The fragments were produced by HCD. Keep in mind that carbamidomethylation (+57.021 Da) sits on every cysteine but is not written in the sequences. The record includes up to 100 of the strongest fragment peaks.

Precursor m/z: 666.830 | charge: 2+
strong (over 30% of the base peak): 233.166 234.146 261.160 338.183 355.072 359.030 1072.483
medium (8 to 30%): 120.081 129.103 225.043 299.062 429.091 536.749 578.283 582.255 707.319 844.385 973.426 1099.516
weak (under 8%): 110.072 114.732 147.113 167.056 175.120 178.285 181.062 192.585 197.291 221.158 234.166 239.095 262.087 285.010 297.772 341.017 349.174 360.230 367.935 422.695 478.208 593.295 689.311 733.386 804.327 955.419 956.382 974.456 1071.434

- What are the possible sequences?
  FLVEHETQDSK (prob. 99%)

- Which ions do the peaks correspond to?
  y_1 at 147.113; y_2 at 234.146; y_3 at 349.174; y_5 at 578.283; y_6 at 707.319; y_7 at 844.385; y_7(2+) at 422.695; y_8 at 973.426; y_9 at 1072.483; y_9(2+) at 536.749; y_10(2+) at 593.295; b_2 at 261.160; b_3 at 360.230; b_9 at 1099.516; y_1-H2O at 129.103; y_6-H2O at 689.311; y_8-H2O at 955.419; y_8-H2O(2+) at 478.208; a_2 at 233.166; H immonium at 110.072; F immonium at 120.081